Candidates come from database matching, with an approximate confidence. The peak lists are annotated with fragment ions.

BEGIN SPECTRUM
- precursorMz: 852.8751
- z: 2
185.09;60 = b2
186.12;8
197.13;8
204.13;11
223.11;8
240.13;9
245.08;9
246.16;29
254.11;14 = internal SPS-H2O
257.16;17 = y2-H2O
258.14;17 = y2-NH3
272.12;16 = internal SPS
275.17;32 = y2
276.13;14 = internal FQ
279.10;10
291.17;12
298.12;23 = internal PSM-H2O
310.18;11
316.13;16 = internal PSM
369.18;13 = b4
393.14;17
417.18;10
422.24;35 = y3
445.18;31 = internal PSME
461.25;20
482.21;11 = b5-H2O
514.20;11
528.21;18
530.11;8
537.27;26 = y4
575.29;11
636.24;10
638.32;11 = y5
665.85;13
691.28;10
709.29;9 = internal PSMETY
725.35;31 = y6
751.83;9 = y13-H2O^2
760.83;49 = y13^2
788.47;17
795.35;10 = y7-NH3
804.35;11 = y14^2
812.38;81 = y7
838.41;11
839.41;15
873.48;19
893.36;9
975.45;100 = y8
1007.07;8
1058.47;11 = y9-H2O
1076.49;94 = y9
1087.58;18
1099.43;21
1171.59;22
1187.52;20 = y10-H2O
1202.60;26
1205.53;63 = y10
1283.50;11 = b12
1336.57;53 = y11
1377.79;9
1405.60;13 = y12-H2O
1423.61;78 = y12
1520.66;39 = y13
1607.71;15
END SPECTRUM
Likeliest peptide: PSPSMETYSSTDFQK - 99%
Calculated monoisotopic mass: 1703.7349 Da
Error: +0.5 ppm
Explained intensity: 70%
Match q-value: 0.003
Source protein: Coatomer subunit beta (SEC26, P41810)
Residues: 16-30
Species: Saccharomyces cerevisiae

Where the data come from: Sample origin: Saccharomyces cerevisiae. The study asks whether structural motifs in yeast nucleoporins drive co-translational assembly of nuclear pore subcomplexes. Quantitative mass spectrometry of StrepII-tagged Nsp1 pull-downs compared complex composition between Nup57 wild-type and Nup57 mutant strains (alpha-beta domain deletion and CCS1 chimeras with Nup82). Recorded for this sample: material: affinity pull-down eluate. enzyme=trypsin. MS used: Orbitrap Fusion Lumos. The software merged each recognised isotope cluster into one peak at charge 1.